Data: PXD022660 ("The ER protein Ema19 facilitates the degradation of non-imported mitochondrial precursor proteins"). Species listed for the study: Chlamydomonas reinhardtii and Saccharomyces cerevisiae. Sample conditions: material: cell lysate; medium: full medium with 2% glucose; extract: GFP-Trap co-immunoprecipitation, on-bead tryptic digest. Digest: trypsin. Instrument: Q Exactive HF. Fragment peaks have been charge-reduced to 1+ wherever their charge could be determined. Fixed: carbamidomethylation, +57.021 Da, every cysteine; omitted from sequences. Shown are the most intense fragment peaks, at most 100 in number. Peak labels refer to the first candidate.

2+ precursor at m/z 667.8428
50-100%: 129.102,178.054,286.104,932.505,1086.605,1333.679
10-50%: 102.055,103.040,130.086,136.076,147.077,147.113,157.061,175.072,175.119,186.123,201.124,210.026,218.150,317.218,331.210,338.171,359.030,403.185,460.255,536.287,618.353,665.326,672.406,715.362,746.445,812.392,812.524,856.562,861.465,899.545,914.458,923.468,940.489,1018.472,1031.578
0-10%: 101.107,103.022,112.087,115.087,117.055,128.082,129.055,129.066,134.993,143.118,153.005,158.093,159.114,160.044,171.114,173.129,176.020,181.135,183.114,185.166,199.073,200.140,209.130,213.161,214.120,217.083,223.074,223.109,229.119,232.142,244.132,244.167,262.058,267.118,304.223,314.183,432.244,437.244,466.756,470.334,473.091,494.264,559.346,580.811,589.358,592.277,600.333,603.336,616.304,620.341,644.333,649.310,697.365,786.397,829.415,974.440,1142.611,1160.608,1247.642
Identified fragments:
y1	147.113
y2	218.150
y3	317.218
y4	432.244
y6	618.353
y7	746.445
y8	861.465
y9	932.505
y9++	466.756
y10	1031.578
y11	1160.608
y11++	580.811
y12	1247.642
b2	175.072
b4	403.185
b10	1018.472
y1-H2O	129.102
y1-NH3	130.086
y2-H2O	200.140
y2-NH3	201.124
y6-H2O	600.333
y11-H2O	1142.611
b2-H2O	157.061
b3-H2O	286.104
a2	147.077
immonium K	101.107
immonium E	102.055
Top candidate: SSEVADKSVDVAK
Conf.: 99%
Other candidates: none in contention
Molecular formula: C55H95N15O23; Calculated mass: 1333.6725 Da; Matched intensity: 36%; Bond coverage: 11 of 12; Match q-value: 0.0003; Residues the ladder does not order: S8-V9